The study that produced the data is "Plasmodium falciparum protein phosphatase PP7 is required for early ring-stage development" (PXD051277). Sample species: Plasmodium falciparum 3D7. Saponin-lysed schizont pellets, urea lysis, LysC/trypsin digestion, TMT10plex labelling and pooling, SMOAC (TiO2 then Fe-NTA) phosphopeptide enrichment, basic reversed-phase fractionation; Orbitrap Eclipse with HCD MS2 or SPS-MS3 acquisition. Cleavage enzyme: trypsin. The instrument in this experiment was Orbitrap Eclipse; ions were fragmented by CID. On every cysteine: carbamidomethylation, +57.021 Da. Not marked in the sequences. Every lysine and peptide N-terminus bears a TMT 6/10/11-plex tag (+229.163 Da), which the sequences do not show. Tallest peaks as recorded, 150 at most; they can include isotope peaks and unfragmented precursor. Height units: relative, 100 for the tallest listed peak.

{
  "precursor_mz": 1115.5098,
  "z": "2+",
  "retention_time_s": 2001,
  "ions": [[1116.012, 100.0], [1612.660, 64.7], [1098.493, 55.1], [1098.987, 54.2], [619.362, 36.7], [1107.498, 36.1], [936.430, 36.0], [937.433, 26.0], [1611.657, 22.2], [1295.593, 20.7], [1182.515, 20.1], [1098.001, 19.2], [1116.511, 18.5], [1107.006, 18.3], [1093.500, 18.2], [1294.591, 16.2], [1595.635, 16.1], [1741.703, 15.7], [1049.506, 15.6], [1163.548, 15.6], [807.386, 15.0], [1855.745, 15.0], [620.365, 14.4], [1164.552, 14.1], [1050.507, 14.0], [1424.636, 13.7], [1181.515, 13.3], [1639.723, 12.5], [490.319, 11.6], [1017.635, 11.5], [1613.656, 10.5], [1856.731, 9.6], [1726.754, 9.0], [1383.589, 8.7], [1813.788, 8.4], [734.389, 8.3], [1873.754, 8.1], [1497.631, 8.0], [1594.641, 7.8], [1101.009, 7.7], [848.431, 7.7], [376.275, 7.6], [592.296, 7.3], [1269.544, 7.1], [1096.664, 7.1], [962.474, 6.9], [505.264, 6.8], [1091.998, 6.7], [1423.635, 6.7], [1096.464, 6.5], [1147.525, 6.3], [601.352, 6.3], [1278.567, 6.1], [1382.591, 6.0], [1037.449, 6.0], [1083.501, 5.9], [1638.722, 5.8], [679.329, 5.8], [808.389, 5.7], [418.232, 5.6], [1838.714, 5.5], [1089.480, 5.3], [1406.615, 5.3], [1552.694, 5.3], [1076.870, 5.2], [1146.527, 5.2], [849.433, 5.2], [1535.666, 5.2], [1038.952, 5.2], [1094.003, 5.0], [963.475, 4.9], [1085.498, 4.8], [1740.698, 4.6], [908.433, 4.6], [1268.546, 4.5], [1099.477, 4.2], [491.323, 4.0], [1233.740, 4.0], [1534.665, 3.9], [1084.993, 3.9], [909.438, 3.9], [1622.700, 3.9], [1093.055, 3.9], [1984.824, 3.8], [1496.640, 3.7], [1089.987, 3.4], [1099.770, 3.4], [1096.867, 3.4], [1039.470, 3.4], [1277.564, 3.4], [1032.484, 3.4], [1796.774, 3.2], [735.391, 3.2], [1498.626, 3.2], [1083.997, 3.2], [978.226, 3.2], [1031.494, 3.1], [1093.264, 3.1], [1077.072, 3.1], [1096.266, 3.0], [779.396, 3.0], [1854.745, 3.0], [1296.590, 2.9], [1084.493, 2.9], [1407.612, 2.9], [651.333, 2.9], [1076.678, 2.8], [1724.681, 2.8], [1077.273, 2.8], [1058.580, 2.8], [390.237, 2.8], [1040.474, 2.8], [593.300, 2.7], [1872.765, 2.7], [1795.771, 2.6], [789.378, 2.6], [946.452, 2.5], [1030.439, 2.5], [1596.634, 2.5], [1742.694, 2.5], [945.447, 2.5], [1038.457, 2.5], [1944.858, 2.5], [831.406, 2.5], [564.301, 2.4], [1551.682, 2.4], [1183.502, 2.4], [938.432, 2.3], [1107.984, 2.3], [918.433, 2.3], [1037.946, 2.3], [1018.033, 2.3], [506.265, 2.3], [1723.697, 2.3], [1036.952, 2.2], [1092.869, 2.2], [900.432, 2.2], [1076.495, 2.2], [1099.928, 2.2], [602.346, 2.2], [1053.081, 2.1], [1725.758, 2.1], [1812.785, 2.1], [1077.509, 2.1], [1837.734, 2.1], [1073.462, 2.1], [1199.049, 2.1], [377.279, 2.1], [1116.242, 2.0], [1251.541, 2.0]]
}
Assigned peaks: 376.275 y1, 490.319 y2, 619.362 y3, 734.389 y4, 848.431 y5, 962.474 y6, 1049.506 y7, 1163.548 y8, 1294.591 y9, 1423.635 y10, 1551.682 y11, 1638.722 y12, 1725.758 y13, 1812.785 y14, 418.232 b2, 505.264 b3, 592.296 b4, 679.329 b5, 807.386 b6, 936.430 b7, 1181.515 b9, 1268.546 b10, 1382.591 b11, 1496.640 b12, 1611.657 b13, 1740.698 b14, 1854.745 b15, 601.352 y3-H2O, 831.406 y5-NH3, 945.447 y6-NH3, 1031.494 y7-H2O, 1032.484 y7-NH3, 1146.527 y8-NH3, 1277.564 y9-NH3, 1406.615 y10-NH3, 1534.665 y11-NH3, 1795.771 y14-NH3, 789.378 b6-H2O, 1594.641 b13-NH3, 390.237 a2, 564.301 a4, 651.333 a5, 779.396 a6, 908.433 a7, 1107.006 p-NH3++, 377.279 y1 isotope, 491.323 y2 isotope, 506.265 b3 isotope, 593.300 b4 isotope, 620.365 y3 isotope, 735.391 y4 isotope, 808.389 b6 isotope, 849.433 y5 isotope, 909.438 a7 isotope, 937.433 b7 isotope, 938.432 b7 2nd isotope, 946.452 y6-NH3 isotope, 963.475 y6 isotope, 1050.507 y7 isotope, 1107.498 p-NH3++ isotope, 1147.525 y8-NH3 isotope, 1164.552 y8 isotope, 1295.593 y9 isotope, 1296.590 y9 2nd isotope, 1383.589 b11 isotope, 1407.612 y10-NH3 isotope, 1535.666 y11-NH3 isotope, 1796.774 y14-NH3 isotope
Call: GMSSSQEMNSNNDENK
Probability: 0.99
Alternatives: none
PTMs: only the fixed ones
Elemental formula: C81[13C]8H146N24[15N]2O36S2
Error: +0.3 ppm
Bonds covered: 14 of 15
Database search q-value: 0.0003
Protein match: Surface protein P113 (P113, Q8ILP3)
Protein positions: 249-264
Taxon: Plasmodium falciparum
Observed mass: 2229.005 Da
Order not shown by the fragments: G1-M2